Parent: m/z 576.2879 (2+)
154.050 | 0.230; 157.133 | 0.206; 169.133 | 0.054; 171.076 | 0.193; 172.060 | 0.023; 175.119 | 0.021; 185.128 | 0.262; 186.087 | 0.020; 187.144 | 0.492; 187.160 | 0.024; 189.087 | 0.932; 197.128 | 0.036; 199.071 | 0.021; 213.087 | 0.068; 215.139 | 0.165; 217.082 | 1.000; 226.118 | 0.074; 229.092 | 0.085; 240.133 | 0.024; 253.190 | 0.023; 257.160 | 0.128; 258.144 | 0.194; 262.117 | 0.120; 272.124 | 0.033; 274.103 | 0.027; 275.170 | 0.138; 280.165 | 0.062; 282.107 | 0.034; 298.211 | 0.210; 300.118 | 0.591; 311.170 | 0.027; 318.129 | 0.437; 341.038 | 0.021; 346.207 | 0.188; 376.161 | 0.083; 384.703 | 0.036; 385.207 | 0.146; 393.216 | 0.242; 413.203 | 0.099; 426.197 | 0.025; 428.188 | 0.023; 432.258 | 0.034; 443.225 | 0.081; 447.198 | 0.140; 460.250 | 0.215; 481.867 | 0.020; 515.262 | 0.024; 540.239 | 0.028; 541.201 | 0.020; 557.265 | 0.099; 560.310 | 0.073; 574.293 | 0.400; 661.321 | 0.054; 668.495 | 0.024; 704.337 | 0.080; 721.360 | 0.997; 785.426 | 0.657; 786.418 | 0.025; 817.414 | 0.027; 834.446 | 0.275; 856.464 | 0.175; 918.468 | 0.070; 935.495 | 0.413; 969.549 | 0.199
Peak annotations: 186.087 = internal NA | 187.144 = internal TL-CO | 189.087 = a2 | 197.128 = internal TL-H2O | 199.071 = b2-H2O | 215.139 = internal TL | 217.082 = b2 | 229.092 = internal NN | 257.160 = y2-H2O | 258.144 = y2-NH3 | 262.117 = internal FN | 275.170 = y2 | 300.118 = b3-H2O | 318.129 = b3 | 346.207 = y3 | 376.161 = internal FNN | 413.203 = b4-H2O | 428.188 = internal NNAQ | 443.225 = y4-NH3 | 447.198 = internal FNNA | 460.250 = y4 | 557.265 = y5-NH3 | 574.293 = y5 | 704.337 = y6-NH3 | 721.360 = y6 | 817.414 = y7-NH3 | 834.446 = y7 | 918.468 = y8-NH3 | 935.495 = y8
Rank 1: SETLFNNAQK
Match confidence: 99%
Modified residues: none; Chemical formula: C49H78N14O18; Bonds covered: 7 of 9; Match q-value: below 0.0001; Source protein: Glutamate-1-semialdehyde 2,1-aminomutase (hemL, P48247); Location: 4-13; Species: Pseudomonas aeruginosa; Stretches of unproven order: S1-E2, Q9-K10

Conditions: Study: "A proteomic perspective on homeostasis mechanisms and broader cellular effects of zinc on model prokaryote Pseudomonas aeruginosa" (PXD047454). organism=Pseudomonas aeruginosa PAO1. The sample: material: cells; medium: M9 minimal medium; time: 16 h (mid-log phase). Protease: trypsin. Analysis was carried out on Q Exactive.